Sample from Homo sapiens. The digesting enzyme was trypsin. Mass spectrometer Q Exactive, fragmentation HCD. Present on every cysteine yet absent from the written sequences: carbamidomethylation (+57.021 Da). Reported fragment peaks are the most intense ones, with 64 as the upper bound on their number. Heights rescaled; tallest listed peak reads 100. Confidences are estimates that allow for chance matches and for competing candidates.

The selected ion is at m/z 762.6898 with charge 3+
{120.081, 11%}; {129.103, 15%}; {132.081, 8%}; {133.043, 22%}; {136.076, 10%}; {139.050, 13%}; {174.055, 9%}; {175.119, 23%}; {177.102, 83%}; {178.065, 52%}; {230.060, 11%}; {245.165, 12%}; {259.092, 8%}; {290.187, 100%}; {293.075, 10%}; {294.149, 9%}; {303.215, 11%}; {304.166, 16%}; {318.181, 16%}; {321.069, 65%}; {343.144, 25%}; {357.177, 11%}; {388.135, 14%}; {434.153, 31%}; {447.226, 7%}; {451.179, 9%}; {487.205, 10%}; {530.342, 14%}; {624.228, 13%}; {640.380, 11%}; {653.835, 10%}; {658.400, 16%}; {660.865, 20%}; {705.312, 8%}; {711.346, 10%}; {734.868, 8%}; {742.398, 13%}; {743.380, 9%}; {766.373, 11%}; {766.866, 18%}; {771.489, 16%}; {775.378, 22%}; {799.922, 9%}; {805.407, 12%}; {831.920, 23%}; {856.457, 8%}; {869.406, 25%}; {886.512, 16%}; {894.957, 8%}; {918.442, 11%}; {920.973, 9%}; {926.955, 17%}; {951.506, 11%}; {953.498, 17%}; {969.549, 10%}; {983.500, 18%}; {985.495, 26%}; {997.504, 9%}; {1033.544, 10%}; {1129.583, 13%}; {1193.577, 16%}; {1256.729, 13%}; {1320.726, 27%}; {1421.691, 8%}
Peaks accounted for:
* 321.069 = b2
* 434.153 = b3
* 175.119 = y1
* 831.920 = y13^2+
* 133.043 = a1
* 775.378 = y12^2+
* 983.500 = y15^2+
* 766.866 = y12-NH3^2+
* 926.955 = y14^2+
* 886.512 = y7
* 658.400 = y5
* 771.489 = y6
* 1193.577 = y9
* 530.342 = y4
* 624.228 = b4
* 1129.583 = y9-CH4SO
* 303.215 = y2
* 357.177 = IQD internal
* 951.506 = y15-CH4SO^2+
* 918.442 = y14-NH3^2+
* 766.373 = y12-H2O^2+
* 1033.544 = y8
* 653.835 = y10^2+
* 711.346 = y11^2+
* 293.075 = a2
* 969.549 = y8-CH4SO
* 799.922 = y13-CH4SO^2+
* 743.380 = y12-CH4SO^2+
* 894.957 = y14-CH4SO^2+
* 1421.691 = y11
Possible identities:
1. CCLW[+3.9949]IQDLCM[+15.9949]DLQNLKR [probable, 90%]
PTMs: oxidation to kynurenine on W4 and oxidation on M10; Elemental formula: C94H156N28O30S4; Monoisotopic mass: 2285.0425 Da; Error: +2.2 ppm; Explained intensity: 43%; Bond coverage: 14 of 16